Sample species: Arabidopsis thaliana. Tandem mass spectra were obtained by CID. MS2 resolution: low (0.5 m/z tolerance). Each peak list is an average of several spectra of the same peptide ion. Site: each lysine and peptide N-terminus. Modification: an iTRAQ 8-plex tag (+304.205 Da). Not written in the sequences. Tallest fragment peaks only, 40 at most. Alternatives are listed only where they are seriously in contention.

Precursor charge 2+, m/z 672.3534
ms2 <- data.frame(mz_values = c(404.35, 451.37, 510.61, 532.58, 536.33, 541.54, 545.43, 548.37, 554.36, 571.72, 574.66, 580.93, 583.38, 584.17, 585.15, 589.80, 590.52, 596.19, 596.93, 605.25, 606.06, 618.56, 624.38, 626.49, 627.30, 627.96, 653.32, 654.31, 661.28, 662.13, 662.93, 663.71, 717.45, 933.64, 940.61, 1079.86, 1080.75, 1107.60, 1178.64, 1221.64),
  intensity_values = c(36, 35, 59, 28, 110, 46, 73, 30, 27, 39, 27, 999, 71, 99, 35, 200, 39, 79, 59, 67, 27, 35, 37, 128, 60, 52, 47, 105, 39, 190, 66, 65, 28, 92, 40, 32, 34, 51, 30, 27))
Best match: VLAESESSAF
Certainty: very likely
Formula: C52[13C]7H94N13[15N]O21
Calculated mass: 1342.6923 Da
Intensity explained: 8%
Backbone bonds with an ion: 5 of 9
From protein: Beta carbonic anhydrase 2, chloroplastic (BCA2, P42737)
Protein's organism: Arabidopsis thaliana
Stretches of unproven order: L2-E4, S5-E6
What each peak is: 933.64 is b(6), 1107.60 is b(8), 940.61 is y(9), 404.35 is b(1), 1178.64 is b(9), 717.45 is b(4)